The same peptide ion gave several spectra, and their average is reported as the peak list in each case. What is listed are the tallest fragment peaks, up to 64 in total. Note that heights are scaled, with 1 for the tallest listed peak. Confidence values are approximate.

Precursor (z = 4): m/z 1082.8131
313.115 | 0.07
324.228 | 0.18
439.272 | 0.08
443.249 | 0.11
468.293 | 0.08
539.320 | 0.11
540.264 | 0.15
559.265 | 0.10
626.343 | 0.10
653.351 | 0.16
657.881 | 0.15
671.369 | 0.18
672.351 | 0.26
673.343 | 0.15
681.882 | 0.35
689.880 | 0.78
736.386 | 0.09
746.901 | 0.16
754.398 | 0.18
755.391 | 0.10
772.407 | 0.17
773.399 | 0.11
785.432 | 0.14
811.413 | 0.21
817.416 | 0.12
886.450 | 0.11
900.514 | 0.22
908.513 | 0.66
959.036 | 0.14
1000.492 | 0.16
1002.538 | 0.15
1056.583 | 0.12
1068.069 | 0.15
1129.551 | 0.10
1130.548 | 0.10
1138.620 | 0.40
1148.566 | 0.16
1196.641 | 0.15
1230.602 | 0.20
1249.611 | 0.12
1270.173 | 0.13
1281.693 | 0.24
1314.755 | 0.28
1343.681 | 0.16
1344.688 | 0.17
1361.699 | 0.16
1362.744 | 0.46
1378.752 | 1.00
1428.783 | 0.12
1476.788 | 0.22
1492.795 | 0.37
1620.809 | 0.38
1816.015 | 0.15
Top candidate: LTVEDLTGGNFTITNGGVFGSLMSTPIINPPQSAILGM(ox)HAIK
Probability: 0.90
Mods: oxidation on M38 | Formula: C192H311N49O60S2 | Calculated monoisotopic mass: 4327.2232 Da | Share of listed intensity explained: 72% | Residues the ladder does not order: L1-E4, D5-L6, F11-I13, T14-V18, G20-L22, P26-I28, P31-Q32, S33-I35, G37-M38, H39-K42
Ions assigned: 324.23 is int(PII), 443.25 is b4, 468.29 is y4, 540.26 is b5-18, 653.35 is b6-18, 657.88 is y13-64^2+, 671.37 is b6, 672.35 is y6, 689.88 is y13^2+, 746.90 is y14^2+, 754.40 is b7-18, 755.39 is b7-18 iso1, 772.41 is b7, 773.40 is b7 iso1, 785.43 is y7, 811.41 is b8-18, 886.45 is b9, 908.51 is y17^2+, 959.04 is y18^2+, 1000.49 is b10, 1002.54 is y19^2+, 1056.58 is y10, 1068.07 is y20^2+, 1129.55 is b11-18, 1130.55 is b11-17, 1196.64 is y23^2+, 1230.60 is b12-18, 1270.17 is y24^2+, 1281.69 is y12, 1314.76 is y13-64, 1343.68 is b13-18, 1344.69 is b13-18 iso1, 1361.70 is b13, 1378.75 is y13, 1428.78 is y14-64, 1492.80 is y14, 1816.02 is y17

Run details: The biological source of the sample is Escherichia coli. These are HCD spectra.